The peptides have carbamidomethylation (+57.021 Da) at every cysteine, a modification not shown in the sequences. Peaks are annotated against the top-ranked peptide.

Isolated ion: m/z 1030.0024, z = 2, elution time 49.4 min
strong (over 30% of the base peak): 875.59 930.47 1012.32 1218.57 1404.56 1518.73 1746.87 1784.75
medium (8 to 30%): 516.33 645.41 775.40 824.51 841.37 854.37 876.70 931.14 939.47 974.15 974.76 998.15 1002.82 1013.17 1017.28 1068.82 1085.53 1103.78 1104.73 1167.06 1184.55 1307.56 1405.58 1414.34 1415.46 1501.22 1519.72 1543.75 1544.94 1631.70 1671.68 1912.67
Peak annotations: y4 (516.33), y5 (645.41), y7 (875.59), y8 (974.76), y9 (1103.78), y10 (1218.57), y11 (1404.56), y12 (1518.73), y13 (1631.70), y14 (1746.87), y15(2+) (930.47), b7 (841.37), b9 (1085.53), b10 (1184.55), b13 (1543.75), b14 (1671.68), b15 (1784.75), b16 (1912.67), b7-NH3 (824.51), b8-NH3 (939.47), y7 isotope (876.70), y9 isotope (1104.73), y11 isotope (1405.58), y12 isotope (1519.72), b13 isotope (1544.94)
Sequence: AQIDINWDEVTEEQLQK [99%]
Precursor error: -0.2 ppm | Matched intensity: 75% | Cleavages seen: 14 of 16 | Observed mass: 2057.990 Da

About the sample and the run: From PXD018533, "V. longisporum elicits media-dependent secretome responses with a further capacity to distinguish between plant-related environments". The sample was obtained from Verticillium longisporum. Sample details: strain: Vl43; material: culture supernatant (exoproteome); medium: simulated xylem medium; time: 4 days in test medium after 4 days pre-culture. The digesting enzyme was trypsin. The fragmentation method was CID, and the measurements were made on LTQ Orbitrap Velos. Low-resolution MS/MS; allow 0.5 m/z on fragment masses.